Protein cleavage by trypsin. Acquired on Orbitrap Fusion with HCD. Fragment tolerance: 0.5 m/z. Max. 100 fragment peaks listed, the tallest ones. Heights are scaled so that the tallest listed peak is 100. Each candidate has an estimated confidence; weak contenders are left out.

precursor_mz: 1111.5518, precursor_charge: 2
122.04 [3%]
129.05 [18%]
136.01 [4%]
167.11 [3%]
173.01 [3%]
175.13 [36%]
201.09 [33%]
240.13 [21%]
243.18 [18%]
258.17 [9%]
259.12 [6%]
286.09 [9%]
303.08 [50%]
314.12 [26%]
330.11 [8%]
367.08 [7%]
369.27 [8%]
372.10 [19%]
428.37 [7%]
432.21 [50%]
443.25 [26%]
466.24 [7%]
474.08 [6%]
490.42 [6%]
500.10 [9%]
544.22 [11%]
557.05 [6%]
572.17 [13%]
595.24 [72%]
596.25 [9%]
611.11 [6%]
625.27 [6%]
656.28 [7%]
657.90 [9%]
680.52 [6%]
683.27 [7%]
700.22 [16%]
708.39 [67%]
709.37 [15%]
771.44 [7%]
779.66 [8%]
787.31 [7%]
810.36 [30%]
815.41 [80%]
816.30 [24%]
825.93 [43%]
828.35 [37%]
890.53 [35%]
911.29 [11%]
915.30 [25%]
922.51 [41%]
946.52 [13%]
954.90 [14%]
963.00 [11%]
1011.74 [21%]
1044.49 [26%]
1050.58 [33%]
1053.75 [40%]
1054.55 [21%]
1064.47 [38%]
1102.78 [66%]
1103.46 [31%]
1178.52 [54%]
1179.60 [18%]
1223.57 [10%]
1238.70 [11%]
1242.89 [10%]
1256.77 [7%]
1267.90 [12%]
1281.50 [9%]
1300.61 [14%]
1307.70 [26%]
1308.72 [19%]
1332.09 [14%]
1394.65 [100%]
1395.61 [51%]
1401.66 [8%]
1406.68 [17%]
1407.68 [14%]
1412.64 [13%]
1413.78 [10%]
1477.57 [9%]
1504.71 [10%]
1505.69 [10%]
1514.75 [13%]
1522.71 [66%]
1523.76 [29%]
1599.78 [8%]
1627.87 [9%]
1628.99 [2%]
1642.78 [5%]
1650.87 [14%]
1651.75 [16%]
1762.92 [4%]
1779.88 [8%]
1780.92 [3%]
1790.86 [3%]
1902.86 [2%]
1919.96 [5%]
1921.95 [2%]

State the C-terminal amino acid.
Arginine, R.

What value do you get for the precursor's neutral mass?
M = (m/z − 1.00728) × 2 = 2221.089 Da.

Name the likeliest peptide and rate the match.
* AELEEKQSEQQTLLYEQR (secure, 99%)

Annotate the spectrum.
- 1394.65: y11
- 595.24: y4
- 708.39: y5
- 1522.71: y12
- 1102.78: prec-H2O^2
- 1178.52: y9
- 1395.61: y11 iso1
- 303.08: y2
- 432.21: y3
- 825.93: y13^2
- 922.51: y7
- 828.35: b7
- 175.13: y1
- 890.53: y14^2
- 201.09: b2
- 1050.58: y8
- 1103.46: prec-NH3^2
- 810.36: b7-H2O
- 1523.76: y12 iso1
- 1307.70: y10
- 314.12: b3
- 1044.49: b9
- 443.25: b4
- 915.30: b8
- 1011.74: y16^2
- 1308.72: y10 iso1
- 1179.60: y9 iso1
- 1651.75: y13 iso1
- 700.22: b6
- 709.37: y5 iso1
- 1650.87: y13
- 954.90: y15^2
- 1300.61: b11
- 1514.75: b13
- 572.17: b5
- 544.22: a5
- 1504.71: y12-H2O
- 1627.87: b14
- 286.09: a3 or y2-NH3
- 596.25: y4 iso1
- 1401.66: b12
- 1779.88: y14
- 1599.78: a14
- 683.27: b6-NH3
- 1919.96: b16
- 136.01: immonium Y
- 1780.92: y14 iso1
- 1790.86: b15
- 173.01: a2
- 1628.99: b14 iso1
- 1902.86: b16-NH3

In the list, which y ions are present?
y1, y2, y3, y4, y5, y7, y8, y9, y10, y11, y12, y13, y14, y15 and y16.

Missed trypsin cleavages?
Cleavage was missed after K6, for a total of 1.

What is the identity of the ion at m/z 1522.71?
Identity of m/z 1522.71: y12 - the last 12 residues (QSEQQTLLYEQR), charge 1+.

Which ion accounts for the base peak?
m/z 1394.65 = y11; the last 11 residues (SEQQTLLYEQR), charge 1+.